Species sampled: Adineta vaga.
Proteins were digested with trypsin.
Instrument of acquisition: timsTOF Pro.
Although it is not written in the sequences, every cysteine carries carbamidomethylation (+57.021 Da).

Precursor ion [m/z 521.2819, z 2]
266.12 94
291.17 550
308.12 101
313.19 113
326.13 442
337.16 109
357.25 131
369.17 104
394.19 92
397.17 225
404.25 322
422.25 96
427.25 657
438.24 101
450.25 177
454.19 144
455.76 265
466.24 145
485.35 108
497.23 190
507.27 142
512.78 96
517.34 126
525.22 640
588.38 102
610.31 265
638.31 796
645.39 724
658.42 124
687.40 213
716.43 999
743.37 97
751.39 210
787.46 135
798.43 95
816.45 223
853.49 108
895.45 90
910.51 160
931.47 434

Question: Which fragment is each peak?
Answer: 266.12 = GHA internal, 291.17 = y_3, 308.12 = b_3-18, 313.19 = AGAI internal, 326.13 = b_3, 337.16 = HAGA internal, 369.17 = a_4, 397.17 = b_4, 404.25 = y_4, 427.25 = y_9^2+, 454.19 = b_5, 455.76 = y_10^2+, 497.23 = a_6, 517.34 = y_5, 525.22 = b_6, 588.38 = y_6, 610.31 = a_7, 638.31 = b_7, 645.39 = y_7, 716.43 = y_8, 751.39 = b_8, 853.49 = y_9, 895.45 = b_10, 910.51 = y_10

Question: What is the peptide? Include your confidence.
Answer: MGHAGAIISGK (confidence 99%)